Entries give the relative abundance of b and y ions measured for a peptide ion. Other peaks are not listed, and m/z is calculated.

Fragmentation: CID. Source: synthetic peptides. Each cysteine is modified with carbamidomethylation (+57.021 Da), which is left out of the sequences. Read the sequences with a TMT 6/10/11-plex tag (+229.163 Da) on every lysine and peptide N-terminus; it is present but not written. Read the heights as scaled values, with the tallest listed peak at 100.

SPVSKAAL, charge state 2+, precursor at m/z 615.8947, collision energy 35
316.2206	2	y4 2+
317.2022	42	b1
457.7972	7	y7 2+
479.3103	35	b5 2+
513.3234	10	b3
514.8289	63	b6 2+
550.3474	77	b7 2+
600.3555	19	b4
631.4340	4	y4
718.4661	15	y5
817.5345	3	y6
914.5872	100	y7

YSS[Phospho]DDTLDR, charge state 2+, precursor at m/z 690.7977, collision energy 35
252.6425	1	y4 2+
290.1459	4	y2
310.1559	1	y5 2+
367.6694	2	y6 2+
393.2336	16	b1
403.2299	9	y3
451.1686	3	y7 2+
480.2656	9	b2
494.6846	14	y8 2+
504.2776	100	y4
619.3046	88	y5
647.2639	40	b3
734.3315	35	y6
762.2909	39	b4
877.3178	40	b5
901.3299	5	y7
978.3655	3	b6
988.3619	2	y8
1091.4496	8	b7
1206.4764	29	b8

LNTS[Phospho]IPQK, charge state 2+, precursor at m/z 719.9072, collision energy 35
343.2543	8	b1
376.2757	19	y1
457.2972	7	b2
491.7622	1	y6 2+
504.3343	4	y2
558.3448	9	b3
601.3871	100	y3
714.4711	4	y4
838.4273	5	b5
881.4695	3	y5
935.4800	1	b6
982.5172	2	y6
1063.5387	5	b7
1096.5601	3	y7

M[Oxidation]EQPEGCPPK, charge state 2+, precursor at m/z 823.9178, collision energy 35
376.2757	22	y1
377.2056	4	b1
473.3285	9	y2
506.2482	10	b2
570.3813	88	y3
571.2973	15	y8 2+
634.3068	25	b3
730.4119	9	y4
731.3596	6	b4
787.4333	38	y5
860.4022	18	b5
916.4760	3	y6
917.4236	7	b6
1013.5287	100	y7
1077.4542	35	b7
1141.5873	12	y8
1270.6299	7	y9

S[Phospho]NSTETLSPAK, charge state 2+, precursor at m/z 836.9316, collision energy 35
376.2757	42	y1
397.1686	11	b1
447.3128	5	y2
511.2115	3	b2
544.3656	73	y3
581.8295	2	y9 2+
598.2435	4	b3
631.3976	74	y4
638.8510	6	y10 2+
744.4817	23	y5
828.3338	100	b5
845.5294	17	y6
929.3815	2	b6
974.5720	11	y7
1042.4656	11	b7
1075.6196	13	y8
1129.4976	5	b8
1162.6517	5	y9
1226.5503	2	b9
1276.6946	14	y10
1297.5874	10	b10

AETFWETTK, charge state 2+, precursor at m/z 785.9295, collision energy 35
301.2073	41	b1
354.2105	2	y4 2+
376.2757	27	y1
430.2499	100	b2
447.2502	2	y5 2+
477.3234	18	y2
531.2976	44	b3
571.3082	15	y7 2+
578.3711	59	y3
635.8295	41	y8 2+
678.3660	60	b4
707.4137	56	y4
864.4453	19	b5
893.4930	35	y5
993.4879	27	b6
1040.5614	21	y6
1094.5356	6	b7
1141.6091	33	y7
1195.5833	6	b8
1270.6517	8	y8

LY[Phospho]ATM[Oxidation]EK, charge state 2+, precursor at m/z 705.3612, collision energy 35
343.2543	28	b1
376.2757	88	y1
377.2043	16	y4 2+
505.3183	26	y2
586.2839	27	b2
652.3537	27	y3
657.3210	100	b3
753.4014	12	y4
758.3687	15	b4
824.4385	17	y5
905.4041	11	b5
1034.4468	47	b6
1067.4681	22	y6

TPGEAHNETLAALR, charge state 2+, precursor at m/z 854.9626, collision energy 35
288.2030	4	y2
331.2179	46	b1
359.2401	3	y3
430.2773	5	y4
468.7405	3	b7 2+
485.2921	4	b3
512.7803	2	y9 2+
533.2618	8	b8 2+
543.3613	6	y5
548.2989	4	y10 2+
583.7856	14	b9 2+
612.8202	2	y11 2+
614.3347	27	b4
640.3276	10	b10 2+
641.3309	6	y12 2+
644.4090	22	y6
675.8462	28	b11 2+
685.3718	14	b5
689.8573	95	y13 2+
711.3647	19	b12 2+
767.9068	4	b13 2+
773.4516	11	y7
822.4307	11	b6
887.4945	22	y8
936.4736	5	b7
1024.5535	27	y9
1065.5162	11	b8
1095.5906	33	y10
1166.5640	2	b9
1224.6332	3	y11
1279.6479	3	b10
1281.6545	6	y12
1350.6851	3	b11
1378.7074	100	y13
1421.7222	3	b12
1534.8063	8	b13

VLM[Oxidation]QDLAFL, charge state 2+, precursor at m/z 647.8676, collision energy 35
279.1703	36	y2
350.2074	6	y3
589.3581	3	b3
832.4436	6	b5
945.5276	11	b6
1016.5648	100	b7

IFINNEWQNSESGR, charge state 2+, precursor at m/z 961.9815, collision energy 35
319.1725	13	y3
343.2543	39	b1
448.2150	5	y4
482.2176	1	y8 2+
490.3227	57	b2
535.2471	11	y5
603.4067	38	b3
649.2900	18	y6
717.4497	28	b4
777.3486	18	y7
790.8580	1	y13 2+
831.4926	31	b5
963.4279	3	y8
1092.4705	17	y9
1146.6145	25	b7
1206.5134	27	y10
1274.6731	23	b8
1320.5563	69	y11
1388.7161	13	b9
1433.6404	39	y12
1475.7480	6	b10
1580.7089	100	y13
1604.7906	19	b11
1691.8226	3	b12
1748.8441	12	b13

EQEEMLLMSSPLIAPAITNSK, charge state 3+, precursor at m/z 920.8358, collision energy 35
376.2757	3	y1
463.3078	3	y2
480.2898	10	y7 2+
515.8083	4	y8 2+
572.3504	2	y9 2+
577.3507	5	y3
616.3140	1	b3
628.8924	2	y10 2+
677.4188	16	y11 2+
678.3984	10	y4
720.9348	2	y12 2+
745.3566	3	b4
791.4824	5	y5
862.5195	1	y6
876.3970	7	b5
943.0551	1	y16 2+
959.5723	100	y7
989.4811	12	b6
1030.6094	32	y8
1102.5652	17	b7
1143.6935	5	y9
1233.6057	19	b8
1320.6377	7	b9
1353.8303	9	y11
1407.6697	11	b10
1730.8906	2	b13
1801.9277	2	b14

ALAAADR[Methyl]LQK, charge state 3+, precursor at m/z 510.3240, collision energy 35
252.6708	1	y2 2+
301.2073	9	b1
309.2128	3	y3 2+
376.2757	19	y1
394.2712	100	y4 2+
414.2914	8	b2
451.7847	2	y5 2+
456.7769	15	b7 2+
485.3285	15	b3
487.3032	12	y6 2+
504.3343	37	y2
522.8218	3	y7 2+
556.3656	16	b4
558.3403	17	y8 2+
577.3481	9	b9 2+
614.8824	28	y9 2+
617.4184	19	y3
627.4027	15	b5
742.4297	45	b6
787.5352	1	y4